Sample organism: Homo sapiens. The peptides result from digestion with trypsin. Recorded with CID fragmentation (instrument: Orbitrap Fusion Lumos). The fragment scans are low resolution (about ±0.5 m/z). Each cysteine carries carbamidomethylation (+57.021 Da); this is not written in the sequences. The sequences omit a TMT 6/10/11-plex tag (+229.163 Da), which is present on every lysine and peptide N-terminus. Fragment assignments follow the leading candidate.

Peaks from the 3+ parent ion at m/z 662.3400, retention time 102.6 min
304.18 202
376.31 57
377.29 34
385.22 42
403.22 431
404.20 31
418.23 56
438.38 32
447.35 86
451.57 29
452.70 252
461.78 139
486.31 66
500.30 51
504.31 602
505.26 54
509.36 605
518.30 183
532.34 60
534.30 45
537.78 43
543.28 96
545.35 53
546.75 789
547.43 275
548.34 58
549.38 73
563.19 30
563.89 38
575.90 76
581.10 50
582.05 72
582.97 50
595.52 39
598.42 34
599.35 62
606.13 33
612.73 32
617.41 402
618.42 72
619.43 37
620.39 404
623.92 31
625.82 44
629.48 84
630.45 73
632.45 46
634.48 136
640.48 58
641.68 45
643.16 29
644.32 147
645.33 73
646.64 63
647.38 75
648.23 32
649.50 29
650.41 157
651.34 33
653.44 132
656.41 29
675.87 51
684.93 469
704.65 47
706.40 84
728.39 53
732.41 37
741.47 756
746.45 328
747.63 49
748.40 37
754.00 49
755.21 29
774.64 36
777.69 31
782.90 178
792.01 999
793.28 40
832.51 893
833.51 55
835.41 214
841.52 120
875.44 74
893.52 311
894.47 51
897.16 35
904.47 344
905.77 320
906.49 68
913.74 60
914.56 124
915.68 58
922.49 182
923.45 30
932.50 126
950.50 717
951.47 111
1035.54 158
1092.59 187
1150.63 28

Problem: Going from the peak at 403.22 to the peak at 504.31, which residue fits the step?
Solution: Measured gap 101.09 versus residue mass 101.05: a match to threonine (T).

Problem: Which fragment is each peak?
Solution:
304.18  y2+
403.22  y3+
504.31  y4+
617.41  y5+
746.45  y6+
893.52  y7+
447.35  y7++
950.50  y8+
532.34  y9++
1150.63  y10+
575.90  y10++
640.48  y11++
543.28  b3+
706.40  b4+
835.41  b5+
922.49  b6+
461.78  b6++
1035.54  b7+
518.30  b7++
1092.59  b8+
546.75  b8++
620.39  b9++
684.93  b10++
741.47  b11++
792.01  b12++
841.52  b13++
905.77  b14++
385.22  y3-H2O+
486.31  y4-H2O+
599.35  y5-H2O+
728.39  y6-H2O+
932.50  y8-H2O+
904.47  b6-H2O+
509.36  b7-H2O++
782.90  b12-H2O++
832.51  b13-H2O++
404.20  y3+ isotope
505.26  y4+ isotope
618.42  y5+ isotope
747.63  y6+ isotope
923.45  b6+ isotope
951.47  y8+ isotope

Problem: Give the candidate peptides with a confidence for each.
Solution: SPEYESLGFELTVER (0.99)

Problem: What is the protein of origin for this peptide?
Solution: Cytosolic purine 5'-nucleotidase (NT5C2, P49902), residues 62 to 76.

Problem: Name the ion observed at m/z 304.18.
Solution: m/z 304.18, ion y2+, the last 2 residues (ER), charge 1+.

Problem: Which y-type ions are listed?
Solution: y2, y3, y4, y5, y6, y7, y8, y9, y10 and y11.

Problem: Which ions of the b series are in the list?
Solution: b3, b4, b5, b6, b7, b8, b9, b10, b11, b12, b13 and b14.